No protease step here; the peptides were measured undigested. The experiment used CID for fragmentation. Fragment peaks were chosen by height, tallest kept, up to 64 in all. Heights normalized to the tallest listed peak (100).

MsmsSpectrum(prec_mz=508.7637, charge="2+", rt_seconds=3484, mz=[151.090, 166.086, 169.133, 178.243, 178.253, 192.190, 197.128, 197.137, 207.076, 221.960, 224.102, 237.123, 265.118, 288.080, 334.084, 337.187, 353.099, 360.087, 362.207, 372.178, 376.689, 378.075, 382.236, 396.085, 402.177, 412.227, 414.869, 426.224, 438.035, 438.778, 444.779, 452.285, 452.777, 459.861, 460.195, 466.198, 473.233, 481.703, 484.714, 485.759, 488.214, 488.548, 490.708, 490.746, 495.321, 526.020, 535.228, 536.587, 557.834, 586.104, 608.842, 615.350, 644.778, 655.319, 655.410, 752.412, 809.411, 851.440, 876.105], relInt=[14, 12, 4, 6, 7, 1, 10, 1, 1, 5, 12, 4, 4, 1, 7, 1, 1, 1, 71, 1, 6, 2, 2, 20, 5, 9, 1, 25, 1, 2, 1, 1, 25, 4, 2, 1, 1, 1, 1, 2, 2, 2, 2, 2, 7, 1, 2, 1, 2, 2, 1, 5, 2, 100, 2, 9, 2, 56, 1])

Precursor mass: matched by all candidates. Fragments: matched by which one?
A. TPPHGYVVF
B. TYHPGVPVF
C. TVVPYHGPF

B, which is TYHPGVPVF. The b and y ion matches total 4 for A, 10 for B and 3 for C.

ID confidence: 0.99
Assignments:
y1: 166.086
internal VP-CO: 169.133
internal VP: 197.128
a2: 237.123
b2: 265.118
y3: 362.207
b7²⁺: 376.689
b3: 402.177
b8²⁺: 426.224
y6: 615.350
b6: 655.319
y7: 752.412
b8: 851.440